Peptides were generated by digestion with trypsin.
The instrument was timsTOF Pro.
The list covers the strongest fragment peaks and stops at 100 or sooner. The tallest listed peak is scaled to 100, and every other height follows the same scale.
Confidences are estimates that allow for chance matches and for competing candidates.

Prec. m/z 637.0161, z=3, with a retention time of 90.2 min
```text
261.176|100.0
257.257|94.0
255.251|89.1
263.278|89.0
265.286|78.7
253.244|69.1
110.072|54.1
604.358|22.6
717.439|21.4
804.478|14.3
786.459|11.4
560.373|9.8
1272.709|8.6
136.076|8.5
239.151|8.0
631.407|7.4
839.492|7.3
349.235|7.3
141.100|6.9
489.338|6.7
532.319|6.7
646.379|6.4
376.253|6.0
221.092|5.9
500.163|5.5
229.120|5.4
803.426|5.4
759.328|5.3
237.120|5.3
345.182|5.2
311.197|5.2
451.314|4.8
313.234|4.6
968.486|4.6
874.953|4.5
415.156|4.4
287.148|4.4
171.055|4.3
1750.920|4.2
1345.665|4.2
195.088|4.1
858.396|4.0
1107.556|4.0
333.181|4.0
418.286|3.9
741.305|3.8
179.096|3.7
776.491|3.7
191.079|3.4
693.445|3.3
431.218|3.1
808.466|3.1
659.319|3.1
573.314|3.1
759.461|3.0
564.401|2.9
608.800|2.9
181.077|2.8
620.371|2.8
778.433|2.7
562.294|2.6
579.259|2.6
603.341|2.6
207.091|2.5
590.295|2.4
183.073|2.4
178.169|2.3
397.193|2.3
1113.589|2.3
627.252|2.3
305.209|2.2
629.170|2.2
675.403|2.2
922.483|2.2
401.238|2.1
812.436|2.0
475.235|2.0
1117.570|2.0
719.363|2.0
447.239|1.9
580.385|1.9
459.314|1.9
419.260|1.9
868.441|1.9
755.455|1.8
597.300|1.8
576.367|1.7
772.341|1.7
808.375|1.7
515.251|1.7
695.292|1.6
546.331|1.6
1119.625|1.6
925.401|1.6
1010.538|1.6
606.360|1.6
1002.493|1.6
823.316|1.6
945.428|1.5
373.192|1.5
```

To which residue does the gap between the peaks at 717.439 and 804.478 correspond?
Peak-to-peak difference 87.039; matches serine (S), residue mass 87.032.

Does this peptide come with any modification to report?
Yes, specifically a TMTpro tag on the N-terminus, carbamidomethylation on C7 and a TMTpro tag on K11.

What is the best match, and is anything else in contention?
(+304.21)-DLALSHC(+57.02)DELK(+304.21)
ID confidence: secure
Not ruled out: none

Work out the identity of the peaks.
immonium H = 110.072 | y1+ = 451.314 | y2+ = 564.401 | a3+ = 576.367 | b3+ = 604.358 | b8++ = 608.800 | y3+ = 693.445 | b4+ = 717.439 | b5-H2O+ = 786.459 | b5+ = 804.478 | y4+ = 808.466 | y5+ = 968.486

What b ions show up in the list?
b3, b4, b5 and b8.

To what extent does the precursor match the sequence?
Calc. m/z 637.0163, error -0.4 ppm.